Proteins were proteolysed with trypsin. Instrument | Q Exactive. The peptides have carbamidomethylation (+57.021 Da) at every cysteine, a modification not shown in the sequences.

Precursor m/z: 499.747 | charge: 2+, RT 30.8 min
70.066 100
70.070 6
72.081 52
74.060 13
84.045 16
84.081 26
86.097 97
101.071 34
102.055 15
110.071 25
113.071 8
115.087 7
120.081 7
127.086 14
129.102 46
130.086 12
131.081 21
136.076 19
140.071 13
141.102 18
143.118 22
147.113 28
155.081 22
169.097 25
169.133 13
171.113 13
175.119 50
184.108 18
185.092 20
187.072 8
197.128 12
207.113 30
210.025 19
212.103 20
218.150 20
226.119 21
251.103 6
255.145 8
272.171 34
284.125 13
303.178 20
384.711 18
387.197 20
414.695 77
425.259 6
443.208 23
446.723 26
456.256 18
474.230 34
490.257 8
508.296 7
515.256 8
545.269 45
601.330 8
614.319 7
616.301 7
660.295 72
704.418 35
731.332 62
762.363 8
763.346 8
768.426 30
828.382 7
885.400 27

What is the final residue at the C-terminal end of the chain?
Arginine [R].

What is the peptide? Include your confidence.
IGPADASPDR
How sure: high, 99%

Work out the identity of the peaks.
70.07 P immonium, 86.10 L/I immonium, 414.70 y8 2+, 660.30 y6, 731.33 y7, 175.12 y1, 545.27 y5, 474.23 y4, 885.40 y9, 169.10 PA internal, 443.21 y9 2+, 155.08 GP internal, 143.12 a2, 226.12 GPA internal, 185.09 SP internal, 387.20 y3, 141.10 PA-CO internal, 127.09 GP-CO internal, 284.13 PAD internal, 171.11 b2, 187.07 AD internal, 828.38 y8